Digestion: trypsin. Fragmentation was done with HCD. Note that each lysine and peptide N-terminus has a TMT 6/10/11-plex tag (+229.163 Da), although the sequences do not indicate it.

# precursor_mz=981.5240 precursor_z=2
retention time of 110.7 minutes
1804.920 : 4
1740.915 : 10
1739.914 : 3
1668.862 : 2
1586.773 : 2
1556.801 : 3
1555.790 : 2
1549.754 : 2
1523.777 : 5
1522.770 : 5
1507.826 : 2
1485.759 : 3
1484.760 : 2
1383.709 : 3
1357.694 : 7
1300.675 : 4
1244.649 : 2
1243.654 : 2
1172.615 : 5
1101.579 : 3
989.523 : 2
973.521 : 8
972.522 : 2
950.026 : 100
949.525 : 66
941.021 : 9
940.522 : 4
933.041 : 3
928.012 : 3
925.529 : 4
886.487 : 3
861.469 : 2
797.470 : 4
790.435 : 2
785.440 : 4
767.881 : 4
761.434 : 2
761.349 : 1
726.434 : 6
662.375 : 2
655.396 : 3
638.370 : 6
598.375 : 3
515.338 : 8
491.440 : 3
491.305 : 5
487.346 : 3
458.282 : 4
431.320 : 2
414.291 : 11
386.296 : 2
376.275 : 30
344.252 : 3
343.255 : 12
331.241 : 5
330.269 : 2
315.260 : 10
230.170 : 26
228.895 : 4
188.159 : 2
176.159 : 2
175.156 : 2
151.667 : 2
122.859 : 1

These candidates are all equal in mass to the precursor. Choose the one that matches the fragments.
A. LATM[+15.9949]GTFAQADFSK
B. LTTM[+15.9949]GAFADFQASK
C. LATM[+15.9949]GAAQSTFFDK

C, i.e. LATM[+15.9949]GAAQSTFFDK. Ion types: b and y; matched: 8 for A, 3 for B and 18 for C.

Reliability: 99%
Ion assignments: 376.275 [y1] | 491.305 [y2] | 638.370 [y3] | 785.440 [y4] | 886.487 [y5] | 973.521 [y6] | 1101.579 [y7] | 1172.615 [y8] | 1243.654 [y9] | 1300.675 [y10] | 343.255 [b1] | 414.291 [b2] | 515.338 [b3] | 662.375 [b4] | 790.435 [b6] | 861.469 [b7] | 989.523 [b8] | 1586.773 [b13] | 1383.709 [y11-CH4SO] | 1484.760 [y12-CH4SO] | 1555.790 [y13-CH4SO] | 598.375 [b4-CH4SO] | 655.396 [b5-CH4SO] | 726.434 [b6-CH4SO] | 797.470 [b7-CH4SO] | 925.529 [b8-CH4SO] | 1522.770 [b13-CH4SO] | 315.260 [a1] | 386.296 [a2] | 487.346 [a3] | 949.525 [precursor-CH4SO^2] | 972.522 [precursor-H2O^2] | 230.170 [intact tag] | 950.026 [precursor-CH4SO^2+i] | 1244.649 [y9+i] | 1485.759 [y12-CH4SO+i] | 1523.777 [b13-CH4SO+i] | 1556.801 [y13-CH4SO+i]